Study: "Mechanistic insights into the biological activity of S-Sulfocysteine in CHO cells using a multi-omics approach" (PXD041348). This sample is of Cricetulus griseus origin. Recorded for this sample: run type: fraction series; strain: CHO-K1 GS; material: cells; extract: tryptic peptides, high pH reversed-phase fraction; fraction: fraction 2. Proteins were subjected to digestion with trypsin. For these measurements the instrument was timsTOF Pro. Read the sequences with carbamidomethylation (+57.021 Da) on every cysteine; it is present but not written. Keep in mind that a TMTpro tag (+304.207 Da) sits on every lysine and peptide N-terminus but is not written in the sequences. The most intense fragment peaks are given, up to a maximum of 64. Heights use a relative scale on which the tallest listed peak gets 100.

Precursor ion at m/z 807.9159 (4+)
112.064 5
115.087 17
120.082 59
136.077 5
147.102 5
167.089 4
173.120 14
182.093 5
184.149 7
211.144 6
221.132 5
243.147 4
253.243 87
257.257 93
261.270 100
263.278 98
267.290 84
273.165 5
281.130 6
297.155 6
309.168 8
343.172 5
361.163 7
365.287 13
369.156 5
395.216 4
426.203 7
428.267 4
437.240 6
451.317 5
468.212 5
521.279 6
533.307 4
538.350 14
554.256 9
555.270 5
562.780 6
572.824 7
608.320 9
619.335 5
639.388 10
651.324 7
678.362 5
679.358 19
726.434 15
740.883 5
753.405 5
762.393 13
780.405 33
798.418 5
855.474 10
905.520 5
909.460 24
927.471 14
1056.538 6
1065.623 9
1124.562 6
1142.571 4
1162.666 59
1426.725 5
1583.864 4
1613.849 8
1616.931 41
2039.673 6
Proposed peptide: DTSATFQSINGSPQAEQPPLESTSK
P(correct): 0.99
Formula: C126[13C]14H224N32[15N]4O50
Precursor mass error: -3.0 ppm
Protein: Nuclear-interacting partner of ALK (Zc3hc1, G3GZ63)
Position in protein: 51-75
Organism: Cricetulus griseus
Peak assignments: {"120.082": "Imm-F", "297.155": "internal-PQA", "437.240": "internal-PPLE", "451.317": "y1", "521.279": "b2", "533.307": "y7(2+)", "538.350": "y2", "554.256": "internal-PQAEQ", "572.824": "y8-18(2+)", "608.320": "b3", "639.388": "y3", "679.358": "b4", "726.434": "y4", "762.393": "b5-18", "780.405": "b5", "855.474": "y5", "909.460": "b6-18", "927.471": "b6", "1065.623": "y7", "1124.562": "b8-18", "1142.571": "b8", "1162.666": "y8", "1426.725": "b11"}